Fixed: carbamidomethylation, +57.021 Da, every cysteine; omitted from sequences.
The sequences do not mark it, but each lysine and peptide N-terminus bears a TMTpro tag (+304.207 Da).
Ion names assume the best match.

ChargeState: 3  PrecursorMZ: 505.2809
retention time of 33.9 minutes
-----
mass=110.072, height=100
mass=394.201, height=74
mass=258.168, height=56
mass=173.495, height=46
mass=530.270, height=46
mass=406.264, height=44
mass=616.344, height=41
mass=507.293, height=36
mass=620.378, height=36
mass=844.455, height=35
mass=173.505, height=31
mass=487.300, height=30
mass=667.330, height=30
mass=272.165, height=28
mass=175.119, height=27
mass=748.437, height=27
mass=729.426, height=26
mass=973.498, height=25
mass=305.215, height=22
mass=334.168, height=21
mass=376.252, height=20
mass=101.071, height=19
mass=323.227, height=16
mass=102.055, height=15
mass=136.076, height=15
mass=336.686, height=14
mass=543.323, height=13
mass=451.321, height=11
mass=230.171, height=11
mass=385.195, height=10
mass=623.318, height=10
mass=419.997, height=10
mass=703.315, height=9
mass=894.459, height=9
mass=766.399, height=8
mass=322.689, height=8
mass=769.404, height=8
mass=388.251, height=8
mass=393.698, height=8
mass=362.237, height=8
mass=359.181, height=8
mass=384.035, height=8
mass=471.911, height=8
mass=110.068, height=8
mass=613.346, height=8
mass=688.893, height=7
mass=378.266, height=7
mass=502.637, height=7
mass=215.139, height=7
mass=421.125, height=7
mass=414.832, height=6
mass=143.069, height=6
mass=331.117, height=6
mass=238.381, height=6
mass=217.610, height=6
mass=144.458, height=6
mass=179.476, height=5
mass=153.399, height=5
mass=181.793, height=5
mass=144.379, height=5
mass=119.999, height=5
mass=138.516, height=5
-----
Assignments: 110.07: immonium H; 530.27: y6; 507.29: b2; 620.38: b3; 667.33: y7; 175.12: y1; 748.44: b4; 305.22: cleaved tag; 334.17: y7²⁺; 376.25: b1; 101.07: immonium Q; 894.46: y9; 766.40: y8
Candidates:
* AMLQVHGGSGPR (secure, 99%)
Mods: only the fixed ones
Elemental formula: C58[13C]7H109N19[15N]2O18S
Calculated monoisotopic mass: 1512.8156 Da
Bond coverage: 7 of 11
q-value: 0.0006
Protein match: Basement membrane-specific heparan sulfate proteoglycan core protein (Hspg2, Q05793)
Residues: 1945-1956
Taxon: Mus musculus
Probably mixed in: THEDIEAQIR (3+), giving 487.30: y4; 543.32: b2; 616.34: y5; 729.43: y6; 844.46: y7; 973.50: y8

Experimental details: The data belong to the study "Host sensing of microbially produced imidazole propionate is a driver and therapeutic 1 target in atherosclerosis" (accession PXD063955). The sample analysed here came from Mus musculus. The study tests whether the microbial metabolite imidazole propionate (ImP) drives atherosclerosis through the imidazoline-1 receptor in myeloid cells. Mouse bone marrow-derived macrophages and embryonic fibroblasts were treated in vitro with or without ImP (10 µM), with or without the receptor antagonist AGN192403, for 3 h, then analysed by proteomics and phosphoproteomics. Digestion: trypsin. Instrument and fragmentation method: Orbitrap Fusion, HCD.